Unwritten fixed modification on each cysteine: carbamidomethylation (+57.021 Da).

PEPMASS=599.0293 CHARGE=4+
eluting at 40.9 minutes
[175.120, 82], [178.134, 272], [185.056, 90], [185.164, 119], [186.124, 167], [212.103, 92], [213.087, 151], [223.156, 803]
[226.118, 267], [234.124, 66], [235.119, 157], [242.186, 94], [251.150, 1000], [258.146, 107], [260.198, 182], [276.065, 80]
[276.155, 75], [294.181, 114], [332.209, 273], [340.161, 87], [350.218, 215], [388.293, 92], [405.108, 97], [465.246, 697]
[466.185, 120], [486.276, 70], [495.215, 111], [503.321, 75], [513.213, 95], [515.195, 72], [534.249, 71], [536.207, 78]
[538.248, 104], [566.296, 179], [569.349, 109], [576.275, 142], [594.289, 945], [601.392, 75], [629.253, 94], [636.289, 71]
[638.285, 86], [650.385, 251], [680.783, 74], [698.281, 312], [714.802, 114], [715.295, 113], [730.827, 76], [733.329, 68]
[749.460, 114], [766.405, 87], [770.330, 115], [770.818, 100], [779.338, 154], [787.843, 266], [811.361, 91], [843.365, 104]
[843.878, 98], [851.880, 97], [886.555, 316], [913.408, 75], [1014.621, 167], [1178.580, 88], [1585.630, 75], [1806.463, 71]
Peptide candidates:
* HLVDEPQNLIKQNCDQFEK, carrying a calcium ion in place of two protons (+37.947 Da) at an undetermined site: 40%
Observed mass: 2392.088 Da
Annotated peaks:
m/z 251.150: b2
m/z 594.289: b5
m/z 223.156: a2
m/z 465.246: b4
m/z 332.209: b3-H2O
m/z 226.118: internal-PQ
m/z 787.843: y12 2+
m/z 350.218: b3
m/z 566.296: a5
m/z 779.338: y12-NH3 2+
m/z 576.275: b5-H2O
m/z 258.146: y2-H2O
m/z 843.365: y13-NH3 2+
m/z 851.880: y13 2+
m/z 242.186: internal-IK
m/z 340.161: internal-PQN
m/z 730.827: y11 2+
m/z 276.155: y2

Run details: Organism of origin: Bos taurus. Sample conditions: material: commercial serum albumin preparation; commercial source: Merck-Sigma; extract: reduced, carbamidomethylated, trypsin digest. The peptides come from proteins digested with trypsin. The instrument in this experiment was Q Exactive; ions were fragmented by HCD.